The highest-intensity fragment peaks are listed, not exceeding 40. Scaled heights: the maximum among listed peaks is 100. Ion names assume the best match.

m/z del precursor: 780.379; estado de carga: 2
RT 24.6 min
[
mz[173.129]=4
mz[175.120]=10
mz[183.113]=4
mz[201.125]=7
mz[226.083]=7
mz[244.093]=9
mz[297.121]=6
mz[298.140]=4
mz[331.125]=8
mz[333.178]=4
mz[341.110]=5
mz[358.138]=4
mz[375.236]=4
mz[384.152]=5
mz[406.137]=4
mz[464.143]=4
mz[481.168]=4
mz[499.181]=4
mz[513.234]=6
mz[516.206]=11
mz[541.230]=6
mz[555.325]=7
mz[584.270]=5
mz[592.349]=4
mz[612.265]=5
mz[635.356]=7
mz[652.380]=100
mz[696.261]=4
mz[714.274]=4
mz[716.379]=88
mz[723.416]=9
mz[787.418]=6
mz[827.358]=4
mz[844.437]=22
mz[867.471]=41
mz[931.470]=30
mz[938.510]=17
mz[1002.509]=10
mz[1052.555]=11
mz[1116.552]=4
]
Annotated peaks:
y1 +R: 175.12
y3 +TV: 375.24
y6 +PPM[Oxidation]: 716.38
y7 +A: 787.42
y8 +G: 844.44
y9 +S: 931.47
y10 +A: 1002.51
y11 +N: 1116.55
b2 +IS: 201.13
y5-CH4SO: 555.33
y6-CH4SO: 652.38
y7-CH4SO: 723.42
y9-CH4SO: 867.47
y10-CH4SO: 938.51
y11-CH4SO: 1052.56
b2-H2O: 183.11
b3-H2O: 298.14
b5-NH3: 541.23
b6-NH3: 612.27
b9-NH3: 827.36
a2: 173.13
internal DQ: 244.09
internal SDQ: 331.13
internal DQN: 358.14
Assignment: ISDQNASGAPPM[Oxidation]TVR - firm
Theoretical neutral mass: 1558.7410 Da
Explained intensity: 83%
Bonds covered: 9 of 14
Protein match: TBC1 domain family member 22B (TBC1D22B, Q9NU19)
Organism: Homo sapiens
Order taken from the database: I1-S2, D3-Q4, P10-M12, T13-V14

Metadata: Biological source: Homo sapiens. The peptides result from digestion with trypsin. The data were collected using HCD fragmentation.